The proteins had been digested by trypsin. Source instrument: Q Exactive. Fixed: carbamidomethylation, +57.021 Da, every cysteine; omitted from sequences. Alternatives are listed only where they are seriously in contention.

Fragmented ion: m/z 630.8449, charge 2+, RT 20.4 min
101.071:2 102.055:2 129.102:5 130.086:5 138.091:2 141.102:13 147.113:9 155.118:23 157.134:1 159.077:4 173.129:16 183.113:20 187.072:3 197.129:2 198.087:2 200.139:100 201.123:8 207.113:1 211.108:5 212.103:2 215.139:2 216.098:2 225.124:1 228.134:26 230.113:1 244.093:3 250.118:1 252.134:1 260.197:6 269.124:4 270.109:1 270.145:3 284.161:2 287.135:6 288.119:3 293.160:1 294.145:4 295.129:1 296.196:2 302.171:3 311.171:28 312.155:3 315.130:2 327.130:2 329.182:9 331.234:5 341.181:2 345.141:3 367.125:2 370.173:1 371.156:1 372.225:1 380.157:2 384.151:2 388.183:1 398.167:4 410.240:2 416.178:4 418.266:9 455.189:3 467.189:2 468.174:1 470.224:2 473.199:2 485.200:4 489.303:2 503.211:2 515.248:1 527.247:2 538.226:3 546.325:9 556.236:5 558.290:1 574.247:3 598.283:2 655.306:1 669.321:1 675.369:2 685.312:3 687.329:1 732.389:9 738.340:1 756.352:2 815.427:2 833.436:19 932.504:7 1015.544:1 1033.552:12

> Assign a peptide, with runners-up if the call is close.
NITVTGEGASAIK
How sure: 99%

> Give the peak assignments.
147.113 y1 +K | 260.197 y2 +I | 331.234 y3 +A | 418.266 y4 +S | 489.303 y5 +A | 546.325 y6 +G | 675.369 y7 +E | 732.389 y8 +G | 833.436 y9 +T | 932.504 y10 +V | 1033.552 y11 +T | 228.134 b2 +NI | 329.182 b3 +T | 129.102 y1-H2O | 130.086 y1-NH3 | 815.427 y9-H2O | 1015.544 y11-H2O | 211.108 b2-NH3 | 311.171 b3-H2O | 312.155 b3-NH3 | 410.240 b4-H2O | 200.139 a2 | 159.077 internal-TG | 173.129 internal-TV-CO | 183.113 internal-TV-H2O | 187.072 internal-GE | 197.129 internal-IT-H2O | 198.087 internal-GAS-H2O | 201.123 internal-TV | 212.103 internal-ASA-H2O | 215.139 internal-IT | 216.098 internal-GAS | 230.113 internal-ASA | 244.093 internal-GEG | 270.109 internal-TGE-H2O | 284.161 internal-TVT-H2O | 287.135 internal-GASA | 288.119 internal-TGE | 302.171 internal-TVT | 315.130 internal-GEGA | 345.141 internal-TGEG | 102.055 imm(E)

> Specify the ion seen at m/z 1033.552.
That's y11 at m/z 1033.552, in other words the last 11 residues (TVTGEGASAIK), charge 1+.